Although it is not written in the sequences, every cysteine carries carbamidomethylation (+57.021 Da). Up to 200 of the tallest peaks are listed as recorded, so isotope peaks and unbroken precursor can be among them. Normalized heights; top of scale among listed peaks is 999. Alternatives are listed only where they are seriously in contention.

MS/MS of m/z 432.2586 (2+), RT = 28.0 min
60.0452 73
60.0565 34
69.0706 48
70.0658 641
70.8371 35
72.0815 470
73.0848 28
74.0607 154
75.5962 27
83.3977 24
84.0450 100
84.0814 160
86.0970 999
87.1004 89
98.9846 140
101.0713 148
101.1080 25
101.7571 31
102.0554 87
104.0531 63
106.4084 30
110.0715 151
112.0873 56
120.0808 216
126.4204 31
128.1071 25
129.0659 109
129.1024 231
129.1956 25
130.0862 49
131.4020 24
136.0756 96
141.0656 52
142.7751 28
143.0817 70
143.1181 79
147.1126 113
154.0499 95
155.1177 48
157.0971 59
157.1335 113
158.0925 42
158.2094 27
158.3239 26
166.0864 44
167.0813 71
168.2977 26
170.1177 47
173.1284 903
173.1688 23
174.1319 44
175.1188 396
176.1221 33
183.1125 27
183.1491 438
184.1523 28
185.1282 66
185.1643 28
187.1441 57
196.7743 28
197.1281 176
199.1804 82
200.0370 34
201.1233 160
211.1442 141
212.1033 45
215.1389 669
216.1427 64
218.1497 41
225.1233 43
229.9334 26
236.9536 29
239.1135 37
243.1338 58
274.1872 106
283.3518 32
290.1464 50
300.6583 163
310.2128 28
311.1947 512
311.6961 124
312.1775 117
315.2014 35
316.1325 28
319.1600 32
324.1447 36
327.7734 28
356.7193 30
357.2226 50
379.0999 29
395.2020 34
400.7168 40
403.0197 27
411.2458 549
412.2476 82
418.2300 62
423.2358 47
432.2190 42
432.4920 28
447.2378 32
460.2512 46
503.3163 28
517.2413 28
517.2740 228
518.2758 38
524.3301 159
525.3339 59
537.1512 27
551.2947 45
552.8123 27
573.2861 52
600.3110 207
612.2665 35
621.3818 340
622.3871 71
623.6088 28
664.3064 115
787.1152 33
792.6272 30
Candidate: EIPIVHR
Certainty: more likely than not
Also possible: ELPLVHR, less likely
I/L variants: identical fragment masses.
Peak annotations for the first candidate:
| m/z | ion |
|---|---|
| 175.12 | y1 |
| 312.18 | y2 |
| 411.25 | y3 |
| 524.33 | y4 |
| 621.38 | y5 |
| 311.19 | y5++ |
| 243.13 | b2 |
| 158.09 | y1-NH3 |
| 225.12 | b2-H2O |
| 102.06 | a1 |
| 215.14 | a2 |
| 183.15 | internal IP-CO |
| 211.14 | internal IP |
| 310.21 | internal PIV |
| 70.07 | immonium P |
| 72.08 | immonium V |
| 84.05 | immonium E-H2O |
| 86.10 | immonium L/I |
| 110.07 | immonium H |
| 112.09 | immonium R-NH3 |
| 73.08 | immonium V M+1 |
| 87.10 | immonium L/I M+1 |
| 176.12 | y1 M+1 |
| 184.15 | internal IP-CO M+1 |
| 216.14 | a2 M+1 |
| 311.70 | y5++ M+1 |
| 412.25 | y3 M+1 |
| 525.33 | y4 M+1 |
| 622.39 | y5 M+1 |

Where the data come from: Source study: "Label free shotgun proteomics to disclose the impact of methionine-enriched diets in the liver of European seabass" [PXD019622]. This sample is of Dicentrarchus labrax origin. Experimental condition: material: liver; time: 85 days of feeding. The sample was digested using trypsin. What were the spectra measured on? Q Exactive.